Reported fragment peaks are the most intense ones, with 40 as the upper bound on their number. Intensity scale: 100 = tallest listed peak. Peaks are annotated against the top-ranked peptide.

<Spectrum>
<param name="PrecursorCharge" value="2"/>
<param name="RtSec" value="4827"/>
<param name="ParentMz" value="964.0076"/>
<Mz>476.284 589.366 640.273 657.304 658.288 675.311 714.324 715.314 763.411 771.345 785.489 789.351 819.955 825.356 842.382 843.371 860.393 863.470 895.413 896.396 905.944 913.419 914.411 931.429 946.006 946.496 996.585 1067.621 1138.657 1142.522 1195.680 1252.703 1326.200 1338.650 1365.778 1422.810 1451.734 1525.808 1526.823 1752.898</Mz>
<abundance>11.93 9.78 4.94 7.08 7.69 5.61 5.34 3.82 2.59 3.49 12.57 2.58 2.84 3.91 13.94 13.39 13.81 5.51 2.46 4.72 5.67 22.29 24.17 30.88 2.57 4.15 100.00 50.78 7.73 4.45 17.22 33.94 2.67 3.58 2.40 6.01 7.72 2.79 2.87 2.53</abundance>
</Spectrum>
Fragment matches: 476.284 [y4], 589.366 [y5 +L], 785.489 [y7 +PV], 996.585 [y9 +PN], 1067.621 [y10 +A], 1138.657 [y11 +A], 1195.680 [y12 +G], 1252.703 [y13 +G], 1365.778 [y14 +L], 1422.810 [y15 +G], 1525.808 [y16 +C], 763.411 [y16++], 819.955 [y17++ +L], 863.470 [y18++ +S], 675.311 [b7], 789.351 [b9 +GG], 860.393 [b10 +A], 931.429 [b11 +A], 1142.522 [b13 +PN], 1338.650 [b15 +PV], 1451.734 [b16 +L], 1752.898 [b19 +STI], 657.304 [b7-H2O], 658.288 [b7-NH3], 714.324 [b8-H2O], 715.314 [b8-NH3], 771.345 [b9-H2O], 842.382 [b10-H2O], 843.371 [b10-NH3], 913.419 [b11-H2O], 914.411 [b11-NH3], 1526.823 [y16 isotope]
Best candidate: SNSLCGLGGAAPNPVLSTIR
Certainty: 99%
PTMs: none; Molecular formula: C81H139N25O27S; Precursor mass error: +0.7 ppm; Matched intensity: 93%; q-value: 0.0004; Residues whose order the peaks leave open: S1-N2, P12-N13, P14-V15, S17-I19

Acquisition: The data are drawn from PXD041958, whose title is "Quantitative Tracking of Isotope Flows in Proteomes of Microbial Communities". Recorded for this sample: organism: acid mine drainage microbial community; material: biofilm; time: time point 0; setting: laboratory bioreactor, 40 °C, aerobic. Cleavage enzyme: trypsin. Setup: LTQ Orbitrap Velos, CID.